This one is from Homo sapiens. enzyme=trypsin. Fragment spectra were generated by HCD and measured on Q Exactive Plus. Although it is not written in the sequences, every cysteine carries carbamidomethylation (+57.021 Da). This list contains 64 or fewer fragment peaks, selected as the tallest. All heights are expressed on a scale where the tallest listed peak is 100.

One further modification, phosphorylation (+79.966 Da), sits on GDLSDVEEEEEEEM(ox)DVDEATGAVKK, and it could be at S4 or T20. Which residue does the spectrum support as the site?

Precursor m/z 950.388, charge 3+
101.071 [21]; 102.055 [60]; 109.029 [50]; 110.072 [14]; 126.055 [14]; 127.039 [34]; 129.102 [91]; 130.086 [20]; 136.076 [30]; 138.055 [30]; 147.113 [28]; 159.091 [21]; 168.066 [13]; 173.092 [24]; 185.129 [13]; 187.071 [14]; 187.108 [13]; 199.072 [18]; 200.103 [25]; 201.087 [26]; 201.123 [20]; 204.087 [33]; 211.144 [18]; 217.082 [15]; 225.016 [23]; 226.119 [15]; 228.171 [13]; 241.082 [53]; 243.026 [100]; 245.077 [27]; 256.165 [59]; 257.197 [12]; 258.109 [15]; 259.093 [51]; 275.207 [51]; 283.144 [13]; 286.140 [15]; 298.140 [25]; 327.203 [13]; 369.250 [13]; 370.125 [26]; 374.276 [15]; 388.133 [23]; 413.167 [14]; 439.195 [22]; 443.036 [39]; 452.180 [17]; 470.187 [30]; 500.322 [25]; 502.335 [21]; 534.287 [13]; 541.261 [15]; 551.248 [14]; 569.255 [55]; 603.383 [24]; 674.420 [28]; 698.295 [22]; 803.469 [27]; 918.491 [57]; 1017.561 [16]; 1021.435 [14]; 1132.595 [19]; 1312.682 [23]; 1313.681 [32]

The modification is assigned to S4: GDLS(ph)DVEEEEEEEM(ox)DVDEATGAVKK. The signal assigned to y7 at 674.420, y8 at 803.469 and y9 at 918.491 is compatible with S4 and not with T20.

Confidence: confident, 99%
Peak identities: 129.102 -> y1-H2O; 102.055 -> imm E; 918.491 -> y9; 569.255 -> b6-H3PO4; 275.207 -> y2; 470.187 -> b5-H3PO4; 674.420 -> y7; 147.113 -> y1; 803.469 -> y8; 370.125 -> EEE-H2O internal; 603.383 -> y6; 388.133 -> EEE internal; 698.295 -> b7-H3PO4; 502.335 -> y5; 130.086 -> y1-NH3; 1132.595 -> y11; 1017.561 -> y10; 286.140 -> b3; 374.276 -> y3; 257.197 -> y2-H2O